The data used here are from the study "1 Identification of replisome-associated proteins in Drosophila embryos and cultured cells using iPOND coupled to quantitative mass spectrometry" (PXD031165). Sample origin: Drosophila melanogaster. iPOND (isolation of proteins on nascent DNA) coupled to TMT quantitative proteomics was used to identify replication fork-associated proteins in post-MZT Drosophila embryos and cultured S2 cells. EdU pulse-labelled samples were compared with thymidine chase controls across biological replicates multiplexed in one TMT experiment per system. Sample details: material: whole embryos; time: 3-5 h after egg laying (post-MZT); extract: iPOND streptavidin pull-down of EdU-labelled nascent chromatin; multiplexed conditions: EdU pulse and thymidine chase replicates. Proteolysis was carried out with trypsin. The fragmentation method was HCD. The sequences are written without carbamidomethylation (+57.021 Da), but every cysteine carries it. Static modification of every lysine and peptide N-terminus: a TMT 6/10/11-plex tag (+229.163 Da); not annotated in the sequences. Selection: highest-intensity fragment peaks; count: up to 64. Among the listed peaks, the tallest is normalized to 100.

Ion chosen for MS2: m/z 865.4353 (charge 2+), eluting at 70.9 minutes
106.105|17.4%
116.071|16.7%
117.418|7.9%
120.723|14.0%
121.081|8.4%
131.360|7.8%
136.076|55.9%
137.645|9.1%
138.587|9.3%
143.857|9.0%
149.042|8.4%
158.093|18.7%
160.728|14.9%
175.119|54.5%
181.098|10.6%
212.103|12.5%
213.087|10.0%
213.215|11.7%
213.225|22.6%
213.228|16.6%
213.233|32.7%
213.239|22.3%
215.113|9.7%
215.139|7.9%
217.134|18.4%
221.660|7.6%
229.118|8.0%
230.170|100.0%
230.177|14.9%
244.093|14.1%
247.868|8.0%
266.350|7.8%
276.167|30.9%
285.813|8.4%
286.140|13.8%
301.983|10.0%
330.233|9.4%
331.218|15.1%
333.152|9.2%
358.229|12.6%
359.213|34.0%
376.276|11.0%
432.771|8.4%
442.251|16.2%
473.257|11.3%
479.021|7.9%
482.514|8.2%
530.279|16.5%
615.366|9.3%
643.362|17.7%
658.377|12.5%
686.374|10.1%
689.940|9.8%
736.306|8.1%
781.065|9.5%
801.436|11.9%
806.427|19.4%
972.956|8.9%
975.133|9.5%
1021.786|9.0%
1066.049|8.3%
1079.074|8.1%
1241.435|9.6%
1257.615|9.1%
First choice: QDGIYYNELETR - 0.99
Modified residues: only the fixed ones
Error: +2.2 ppm
Share of listed intensity explained: 39%
Cleavages seen: 7 of 11
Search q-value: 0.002
Protein: RNA polymerase II-associated factor 1 homolog (atms, Q9VN55)
Species: Drosophila melanogaster
Neutral mass: 1728.856 Da
Order not fixed by the main ion series: Y6-E10
Fragment assignments: Imm-Y (136.08), y1-17 (158.09), y1 (175.12), whole tag (230.17), y2 (276.17), int DGI (286.14), a1 (330.23), b1 (358.23), b2 (473.26), b3 (530.28), a4 (615.37), b4 (643.36), b5 (806.43), y10 (1257.62)